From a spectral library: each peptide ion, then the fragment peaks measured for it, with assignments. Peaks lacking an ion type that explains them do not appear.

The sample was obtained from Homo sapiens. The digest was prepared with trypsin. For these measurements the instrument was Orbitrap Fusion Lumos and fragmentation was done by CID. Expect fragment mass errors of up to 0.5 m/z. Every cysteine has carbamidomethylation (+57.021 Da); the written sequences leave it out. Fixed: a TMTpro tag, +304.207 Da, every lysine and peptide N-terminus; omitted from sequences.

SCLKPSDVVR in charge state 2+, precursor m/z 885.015
355.2 53 y3-H2O
373.2 439 y3
470.2 79 y4-H2O
552.7 58 y7 2+
637.4 73 a3
665.3 84 b3
672.3 662 y6
673.4 74 y6 isotope
689.3 100 y9 2+
876.1 343 precursor-H2O 2+
1097.5 676 b4
1098.6 52 b4 isotope
1217.6 180 y8
1377.6 69 y9
1396.6 999 b7
1495.7 63 b8
1576.8 75 b9-H2O
1594.8 419 b9
1595.6 114 b9 isotope
Confidence: high

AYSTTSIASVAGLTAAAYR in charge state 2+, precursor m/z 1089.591
376.3 221 b1
539.3 215 b2
551.2 67 y5
626.3 93 b3
652.2 281 y6
709.4 76 b4-H2O
727.3 165 b4
765.2 108 y7
810.2 87 b5-H2O
822.3 361 y8
823.1 71 y8 isotope
828.3 174 b5
893.4 662 y9
897.5 161 b6-H2O
915.3 186 b6
992.5 263 y10
1010.4 443 b7-H2O
1028.5 318 b7
1079.5 305 y11
1099.4 282 b8
1150.6 999 y12
1168.6 156 b9-H2O
1186.6 138 b9
1263.6 314 y13
1285.6 59 b10
1350.6 402 y14
1351.6 59 y14 isotope
1356.6 315 b11
1413.5 123 b12
1451.6 261 y15
1526.7 232 b13
1552.7 238 y16
1627.8 59 b14
1639.7 434 y17
1640.6 59 y17 isotope
1802.8 464 y18
1840.7 78 b17
Confidence: high